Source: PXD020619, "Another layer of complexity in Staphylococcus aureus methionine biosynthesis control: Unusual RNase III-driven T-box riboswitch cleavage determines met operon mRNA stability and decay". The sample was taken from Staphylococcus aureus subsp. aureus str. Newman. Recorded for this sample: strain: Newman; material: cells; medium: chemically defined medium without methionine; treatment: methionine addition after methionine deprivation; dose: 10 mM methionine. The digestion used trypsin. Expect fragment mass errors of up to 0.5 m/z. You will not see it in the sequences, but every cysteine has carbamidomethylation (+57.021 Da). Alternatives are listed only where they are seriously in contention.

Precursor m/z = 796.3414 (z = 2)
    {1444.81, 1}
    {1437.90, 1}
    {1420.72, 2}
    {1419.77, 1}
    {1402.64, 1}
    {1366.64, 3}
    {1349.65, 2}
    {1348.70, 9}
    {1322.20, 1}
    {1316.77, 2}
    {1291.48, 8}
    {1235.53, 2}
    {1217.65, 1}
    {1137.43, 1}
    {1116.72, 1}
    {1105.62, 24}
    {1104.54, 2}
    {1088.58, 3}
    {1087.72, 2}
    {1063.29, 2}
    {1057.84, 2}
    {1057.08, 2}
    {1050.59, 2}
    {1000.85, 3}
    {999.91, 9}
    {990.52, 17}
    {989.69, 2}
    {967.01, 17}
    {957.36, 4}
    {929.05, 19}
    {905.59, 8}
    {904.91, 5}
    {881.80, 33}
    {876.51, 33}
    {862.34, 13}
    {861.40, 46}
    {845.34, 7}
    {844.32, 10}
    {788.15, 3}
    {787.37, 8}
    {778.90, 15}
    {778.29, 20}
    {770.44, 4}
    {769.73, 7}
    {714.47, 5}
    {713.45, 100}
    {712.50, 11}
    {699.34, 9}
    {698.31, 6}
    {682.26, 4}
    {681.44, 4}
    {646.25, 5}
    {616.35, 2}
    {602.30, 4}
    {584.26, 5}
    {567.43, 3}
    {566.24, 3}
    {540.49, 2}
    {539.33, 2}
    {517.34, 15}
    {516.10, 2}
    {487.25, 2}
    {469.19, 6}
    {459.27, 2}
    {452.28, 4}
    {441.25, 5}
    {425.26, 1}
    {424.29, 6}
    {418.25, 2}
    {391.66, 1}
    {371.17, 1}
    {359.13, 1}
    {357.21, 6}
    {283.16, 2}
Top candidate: ENGWDNYPVCMAK[Label:13C(6)15N(2)], probability 99%
Molecular formula: C62[13C]6H98N16[15N]2O22S2; Calculated monoisotopic mass: 1590.6686 Da; Mass error: -0.3 ppm; Explained intensity: 53%; Cleavages seen: 9 of 12; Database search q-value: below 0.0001; Protein: Formate--tetrahydrofolate ligase (fhs, A6QHR5); Location: 475-487; Protein's organism: Staphylococcus aureus; Residues whose order the peaks leave open: E1-N2, G3-W4, A12-K13
Peak identities: 357.21 [y3]; 517.34 [y4]; 616.35 [y5]; 713.45 [y6]; 876.51 [y7]; 990.52 [y8]; 1105.62 [y9]; 1348.70 [y11]; 487.25 [b4]; 602.30 [b5]; 1235.53 [b10]; 1366.64 [b11]; 1088.58 [y9-NH3]; 283.16 [b3-H2O]; 469.19 [b4-H2O]; 584.26 [b5-H2O]; 698.31 [b6-H2O]; 699.34 [b6-NH3]; 861.40 [b7-H2O]; 787.37 [precursor-H2O^2+]; 714.47 [y6 13C]